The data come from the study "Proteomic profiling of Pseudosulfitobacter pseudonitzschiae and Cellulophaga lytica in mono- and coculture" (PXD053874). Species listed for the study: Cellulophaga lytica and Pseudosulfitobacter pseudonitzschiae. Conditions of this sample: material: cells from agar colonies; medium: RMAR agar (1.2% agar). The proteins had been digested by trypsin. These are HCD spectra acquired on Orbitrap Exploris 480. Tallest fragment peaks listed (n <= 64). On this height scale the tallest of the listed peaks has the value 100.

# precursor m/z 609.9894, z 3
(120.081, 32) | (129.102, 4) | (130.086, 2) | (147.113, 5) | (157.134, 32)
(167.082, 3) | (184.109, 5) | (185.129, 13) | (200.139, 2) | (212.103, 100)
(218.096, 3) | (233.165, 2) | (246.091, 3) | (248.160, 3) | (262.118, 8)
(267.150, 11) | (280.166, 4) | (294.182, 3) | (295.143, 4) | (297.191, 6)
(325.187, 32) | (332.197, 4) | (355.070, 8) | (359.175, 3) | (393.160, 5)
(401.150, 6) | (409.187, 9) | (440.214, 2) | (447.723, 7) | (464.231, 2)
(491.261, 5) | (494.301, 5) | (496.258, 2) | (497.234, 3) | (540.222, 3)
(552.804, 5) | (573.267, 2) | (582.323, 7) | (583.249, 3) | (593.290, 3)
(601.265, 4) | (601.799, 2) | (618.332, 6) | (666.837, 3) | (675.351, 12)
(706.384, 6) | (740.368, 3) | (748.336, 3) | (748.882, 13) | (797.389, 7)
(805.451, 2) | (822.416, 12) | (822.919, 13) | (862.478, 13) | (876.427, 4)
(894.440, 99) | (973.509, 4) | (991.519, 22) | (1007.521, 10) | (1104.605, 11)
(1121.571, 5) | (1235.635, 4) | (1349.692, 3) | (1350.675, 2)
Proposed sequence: ALFFNMIEGVSKGWTK
Confidence: firm, 99%
Monoisotopic mass: 1826.9389 Da
Precursor error: +4.1 ppm
Explained intensity: 40%
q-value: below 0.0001
Protein match: Large ribosomal subunit protein uL6 (rplF, F0RF07)
Observed mass: 1826.946 Da
Order taken from the database: A1-L2, S11-K12, G13-W14
Assigned peaks: 120.081 immonium F, 129.102 y1-H2O, 130.086 y1-NH3, 147.113 y1, 157.134 a2, 185.129 b2, 248.160 y2, 332.197 b3, 359.175 internal NMI, 393.160 internal FNM, 409.187 internal FFN, 491.261 y4, 496.258 y9^2+, 552.804 y10^2+, 618.332 y11^2+, 666.837 y12-NH3^2+, 675.351 y12^2+, 706.384 y6, 740.368 y13-NH3^2+, 748.882 y13^2+, 805.451 y7, 822.416 y14^2+, 822.919 y14^2+ 13C, 862.478 y8, 973.509 y9-H2O, 991.519 y9, 1104.605 y10, 1235.635 y11, 1349.692 y12